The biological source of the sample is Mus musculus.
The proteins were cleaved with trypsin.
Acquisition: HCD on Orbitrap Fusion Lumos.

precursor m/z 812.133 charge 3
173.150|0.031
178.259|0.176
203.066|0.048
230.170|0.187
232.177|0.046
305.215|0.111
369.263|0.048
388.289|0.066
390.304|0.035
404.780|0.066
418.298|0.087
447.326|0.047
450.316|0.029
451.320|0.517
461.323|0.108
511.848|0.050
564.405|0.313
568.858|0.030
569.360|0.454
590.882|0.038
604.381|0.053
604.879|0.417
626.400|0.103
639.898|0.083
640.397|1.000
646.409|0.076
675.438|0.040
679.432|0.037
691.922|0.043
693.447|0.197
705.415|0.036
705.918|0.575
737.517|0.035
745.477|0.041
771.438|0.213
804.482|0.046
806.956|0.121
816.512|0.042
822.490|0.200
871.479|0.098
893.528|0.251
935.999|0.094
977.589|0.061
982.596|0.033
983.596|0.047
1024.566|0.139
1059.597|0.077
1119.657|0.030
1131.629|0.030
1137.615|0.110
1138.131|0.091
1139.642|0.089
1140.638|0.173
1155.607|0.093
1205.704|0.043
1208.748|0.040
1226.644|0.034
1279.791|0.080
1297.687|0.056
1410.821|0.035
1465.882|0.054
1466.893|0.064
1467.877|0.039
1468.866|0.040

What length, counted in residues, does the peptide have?
Length: 14 residues.

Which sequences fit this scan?
(tmtpro)-K(tmtpro)AITDAAMMAEELK(tmtpro)
Confidence in the match: 99%

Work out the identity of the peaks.
451.320 = y1 +K(tmtpro), 564.405 = y2 +L, 693.447 = y3 +E, 822.490 = y4 +E, 893.528 = y5 +A, 1024.566 = y6 +M, 1155.607 = y7 +M, 1226.644 = y8 +A, 1297.687 = y9 +A, 737.517 = b1 +(tmtpro)-K(tmtpro), 369.263 = b1++, 404.780 = b2++ +A, 461.323 = b3++ +I, 511.848 = b4++ +T, 569.360 = b5++ +D, 1208.748 = b6 +A, 604.879 = b6++, 1279.791 = b7 +A, 640.397 = b7++, 1410.821 = b8 +M, 705.918 = b8++, 771.438 = b9++ +M, 806.956 = b10++ +A, 871.479 = b11++ +E, 935.999 = b12++ +E, 675.438 = y3-H2O, 804.482 = y4-H2O, 305.215 = cleaved tag

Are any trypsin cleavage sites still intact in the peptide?
It contains 1, located after K1.